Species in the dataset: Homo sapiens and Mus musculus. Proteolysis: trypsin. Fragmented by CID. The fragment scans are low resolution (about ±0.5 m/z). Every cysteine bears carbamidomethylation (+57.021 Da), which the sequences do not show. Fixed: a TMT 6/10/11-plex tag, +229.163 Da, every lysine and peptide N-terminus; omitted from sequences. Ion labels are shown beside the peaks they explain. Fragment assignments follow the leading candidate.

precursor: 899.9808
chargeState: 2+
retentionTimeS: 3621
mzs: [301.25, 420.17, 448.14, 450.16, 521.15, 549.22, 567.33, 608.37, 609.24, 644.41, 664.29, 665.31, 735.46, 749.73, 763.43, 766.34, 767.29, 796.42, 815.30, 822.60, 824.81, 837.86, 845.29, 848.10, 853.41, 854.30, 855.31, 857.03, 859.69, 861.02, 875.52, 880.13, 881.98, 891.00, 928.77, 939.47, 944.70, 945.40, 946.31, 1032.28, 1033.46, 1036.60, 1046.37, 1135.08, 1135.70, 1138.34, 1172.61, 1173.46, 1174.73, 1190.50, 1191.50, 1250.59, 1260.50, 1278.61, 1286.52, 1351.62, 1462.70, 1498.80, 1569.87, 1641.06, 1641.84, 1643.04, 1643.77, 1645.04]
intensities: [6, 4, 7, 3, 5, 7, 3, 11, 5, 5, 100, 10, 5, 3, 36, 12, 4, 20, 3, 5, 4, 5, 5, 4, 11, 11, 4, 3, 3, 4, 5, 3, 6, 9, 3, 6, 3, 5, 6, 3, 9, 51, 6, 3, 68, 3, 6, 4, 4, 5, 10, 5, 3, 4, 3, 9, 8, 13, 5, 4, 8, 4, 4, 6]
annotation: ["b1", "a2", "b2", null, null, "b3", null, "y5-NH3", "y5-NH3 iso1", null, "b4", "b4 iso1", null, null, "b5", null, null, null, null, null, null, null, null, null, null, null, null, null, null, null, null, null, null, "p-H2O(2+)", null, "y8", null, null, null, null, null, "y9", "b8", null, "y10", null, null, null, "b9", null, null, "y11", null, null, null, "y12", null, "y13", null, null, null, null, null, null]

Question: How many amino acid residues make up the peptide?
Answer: 14 residues in total.

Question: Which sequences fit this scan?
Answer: AFTDVPSVQIYSSR
Estimated confidence: very high, 99%

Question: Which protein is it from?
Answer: CLIP-associating protein 2 (Clasp2, Q8BRT1, Mus musculus), residues 79 to 92.

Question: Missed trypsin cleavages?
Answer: No.